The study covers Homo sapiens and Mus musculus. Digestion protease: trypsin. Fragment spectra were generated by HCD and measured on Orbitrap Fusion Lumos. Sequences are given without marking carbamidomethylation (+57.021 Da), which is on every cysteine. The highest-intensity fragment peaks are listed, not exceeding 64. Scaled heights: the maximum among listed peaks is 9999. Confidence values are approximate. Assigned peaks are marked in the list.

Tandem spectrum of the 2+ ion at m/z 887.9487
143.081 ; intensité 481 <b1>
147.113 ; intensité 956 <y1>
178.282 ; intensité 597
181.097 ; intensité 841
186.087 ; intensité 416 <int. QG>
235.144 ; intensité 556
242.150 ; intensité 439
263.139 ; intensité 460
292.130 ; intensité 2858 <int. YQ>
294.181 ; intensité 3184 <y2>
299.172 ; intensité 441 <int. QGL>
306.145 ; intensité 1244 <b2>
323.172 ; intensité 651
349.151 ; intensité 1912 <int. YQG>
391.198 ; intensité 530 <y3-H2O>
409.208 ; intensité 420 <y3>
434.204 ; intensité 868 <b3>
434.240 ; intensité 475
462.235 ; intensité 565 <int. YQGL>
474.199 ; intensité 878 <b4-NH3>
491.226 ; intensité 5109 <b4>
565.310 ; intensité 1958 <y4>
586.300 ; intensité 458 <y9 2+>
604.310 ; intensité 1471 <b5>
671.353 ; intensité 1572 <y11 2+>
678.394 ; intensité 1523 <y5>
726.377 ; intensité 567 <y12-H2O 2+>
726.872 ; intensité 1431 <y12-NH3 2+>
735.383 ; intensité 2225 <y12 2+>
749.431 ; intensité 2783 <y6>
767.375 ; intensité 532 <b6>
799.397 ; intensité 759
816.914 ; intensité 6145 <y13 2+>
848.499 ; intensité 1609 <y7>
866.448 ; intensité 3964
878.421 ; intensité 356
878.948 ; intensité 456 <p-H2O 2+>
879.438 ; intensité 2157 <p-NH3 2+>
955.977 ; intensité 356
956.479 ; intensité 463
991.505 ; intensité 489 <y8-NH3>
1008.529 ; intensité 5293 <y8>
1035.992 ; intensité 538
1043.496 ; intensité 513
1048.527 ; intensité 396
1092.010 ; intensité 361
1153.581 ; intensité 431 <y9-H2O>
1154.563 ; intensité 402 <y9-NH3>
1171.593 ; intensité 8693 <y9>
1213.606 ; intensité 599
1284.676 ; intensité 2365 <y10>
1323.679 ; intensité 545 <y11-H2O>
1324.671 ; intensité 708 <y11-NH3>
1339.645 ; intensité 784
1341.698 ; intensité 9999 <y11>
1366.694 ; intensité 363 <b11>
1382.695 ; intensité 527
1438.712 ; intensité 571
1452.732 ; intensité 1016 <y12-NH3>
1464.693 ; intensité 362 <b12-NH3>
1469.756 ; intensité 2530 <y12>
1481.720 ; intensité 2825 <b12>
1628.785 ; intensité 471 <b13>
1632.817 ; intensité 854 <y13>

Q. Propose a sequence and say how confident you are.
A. [+43.0058]-VYQGLYCVAIRDFK
Conf.: 0.90
Competing matches: n/a

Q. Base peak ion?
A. m/z 1341.698 is y11: the last 11 residues (GLYCVAIRDFK), charge 1+.